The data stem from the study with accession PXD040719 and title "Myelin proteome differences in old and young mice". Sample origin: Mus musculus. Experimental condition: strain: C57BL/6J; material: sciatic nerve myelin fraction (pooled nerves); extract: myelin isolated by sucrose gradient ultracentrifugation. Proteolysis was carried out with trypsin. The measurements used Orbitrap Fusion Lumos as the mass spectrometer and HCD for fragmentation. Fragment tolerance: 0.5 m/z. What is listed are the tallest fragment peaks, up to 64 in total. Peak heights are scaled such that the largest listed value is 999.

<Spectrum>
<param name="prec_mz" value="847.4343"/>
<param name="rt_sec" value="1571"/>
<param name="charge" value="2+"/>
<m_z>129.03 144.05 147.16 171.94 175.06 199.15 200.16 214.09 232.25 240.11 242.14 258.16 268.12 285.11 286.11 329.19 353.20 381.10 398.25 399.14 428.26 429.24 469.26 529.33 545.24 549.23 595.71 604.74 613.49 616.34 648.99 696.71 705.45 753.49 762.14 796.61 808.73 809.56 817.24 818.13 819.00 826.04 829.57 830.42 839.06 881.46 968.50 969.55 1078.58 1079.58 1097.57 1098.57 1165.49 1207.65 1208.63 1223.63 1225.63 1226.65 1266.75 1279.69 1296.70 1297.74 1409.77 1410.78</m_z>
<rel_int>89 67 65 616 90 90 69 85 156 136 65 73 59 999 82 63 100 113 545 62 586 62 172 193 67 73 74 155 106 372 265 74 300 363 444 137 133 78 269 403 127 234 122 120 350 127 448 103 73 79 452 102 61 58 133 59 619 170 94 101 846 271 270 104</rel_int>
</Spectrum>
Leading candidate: [+43.0058]-QLLAQESQHSTPVGR
Match probability: 0.90
Lower-ranked matches: nothing close
PTMs: carbamylation on the N-terminus
Monoisotopic mass: 1692.8543 Da
Bonds covered: 13 of 14
Assignments: y1 = 175.06, y2 = 232.25, y4 = 428.26, y5 = 529.33, y6 = 616.34, y7 = 753.49, y8 = 881.46, y9 = 968.50, y10 = 1097.57, y10++ = 549.23, y11 = 1225.63, y11++ = 613.49, y12 = 1296.70, y12++ = 648.99, y13 = 1409.77, y13++ = 705.45, y14++ = 762.14, b1 = 171.94, b2 = 285.11, b3 = 398.25, b4 = 469.26, b9 = 1078.58, b10 = 1165.49, b11 = 1266.75, y2-H2O = 214.09, y10-H2O = 1079.58, y11-H2O = 1207.65, y11-NH3 = 1208.63, y12-NH3 = 1279.69, b2-NH3 = 268.12, b3-NH3 = 381.10, a1 = 144.05, b3 isotope = 399.14, y4 isotope = 429.24, y9 isotope = 969.55, y10 isotope = 1098.57, y11 isotope = 1226.65, y12 isotope = 1297.74, y13 isotope = 1410.78